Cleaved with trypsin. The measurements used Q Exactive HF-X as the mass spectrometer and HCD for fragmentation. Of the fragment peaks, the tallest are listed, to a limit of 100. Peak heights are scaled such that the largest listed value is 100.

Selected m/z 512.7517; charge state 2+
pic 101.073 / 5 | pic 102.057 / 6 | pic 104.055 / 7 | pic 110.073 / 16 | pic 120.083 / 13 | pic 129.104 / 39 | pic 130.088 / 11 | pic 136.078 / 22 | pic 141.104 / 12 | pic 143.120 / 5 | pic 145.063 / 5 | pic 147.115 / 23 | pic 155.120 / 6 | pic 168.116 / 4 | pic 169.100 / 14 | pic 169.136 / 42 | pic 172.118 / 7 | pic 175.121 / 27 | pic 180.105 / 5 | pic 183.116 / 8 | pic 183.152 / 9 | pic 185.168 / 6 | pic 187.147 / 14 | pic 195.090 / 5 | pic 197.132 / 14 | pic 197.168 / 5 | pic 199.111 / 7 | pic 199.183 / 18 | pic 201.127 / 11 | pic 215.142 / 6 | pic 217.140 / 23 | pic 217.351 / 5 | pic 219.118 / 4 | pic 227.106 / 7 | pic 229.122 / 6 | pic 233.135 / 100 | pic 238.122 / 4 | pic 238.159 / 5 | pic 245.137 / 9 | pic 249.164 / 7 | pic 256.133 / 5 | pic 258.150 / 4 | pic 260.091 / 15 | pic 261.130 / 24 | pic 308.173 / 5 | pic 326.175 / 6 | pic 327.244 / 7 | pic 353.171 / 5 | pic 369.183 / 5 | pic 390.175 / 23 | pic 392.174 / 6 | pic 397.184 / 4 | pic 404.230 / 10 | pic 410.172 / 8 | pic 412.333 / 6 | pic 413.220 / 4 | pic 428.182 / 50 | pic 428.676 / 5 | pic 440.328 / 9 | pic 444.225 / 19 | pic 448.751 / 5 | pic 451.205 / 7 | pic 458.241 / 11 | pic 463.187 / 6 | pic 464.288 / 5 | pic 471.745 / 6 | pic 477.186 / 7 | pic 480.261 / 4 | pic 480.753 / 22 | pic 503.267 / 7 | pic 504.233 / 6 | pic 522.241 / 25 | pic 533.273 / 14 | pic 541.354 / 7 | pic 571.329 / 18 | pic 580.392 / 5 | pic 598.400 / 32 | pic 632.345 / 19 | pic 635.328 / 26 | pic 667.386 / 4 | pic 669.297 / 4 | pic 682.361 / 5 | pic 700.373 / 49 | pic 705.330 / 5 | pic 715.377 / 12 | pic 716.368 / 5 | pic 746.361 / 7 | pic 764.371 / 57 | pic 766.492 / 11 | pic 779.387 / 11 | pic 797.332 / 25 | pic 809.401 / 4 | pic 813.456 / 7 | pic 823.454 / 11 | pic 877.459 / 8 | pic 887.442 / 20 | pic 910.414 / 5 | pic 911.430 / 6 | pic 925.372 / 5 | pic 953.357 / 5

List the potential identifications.
M(+15.99)IELAM(+15.99)ER (prob. 99%)

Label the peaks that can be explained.
102.06 immonium E | 104.06 immonium M | 175.12 y1+ | 197.13 b2-CH4SO+ | 233.14 a2+ | 261.13 b2+ | 326.18 b3-CH4SO+ | 390.18 b3+ | 451.21 y3+ | 458.24 y4-CH4SO+ | 480.75 prec-CH4SO++ | 504.23 prec-NH3++ | 522.24 y4+ | 571.33 y5-CH4SO+ | 635.33 y5+ | 700.37 y6-CH4SO+ | 746.36 y6-H2O+ | 764.37 y6+ | 813.46 y7-CH4SO+ | 877.46 y7+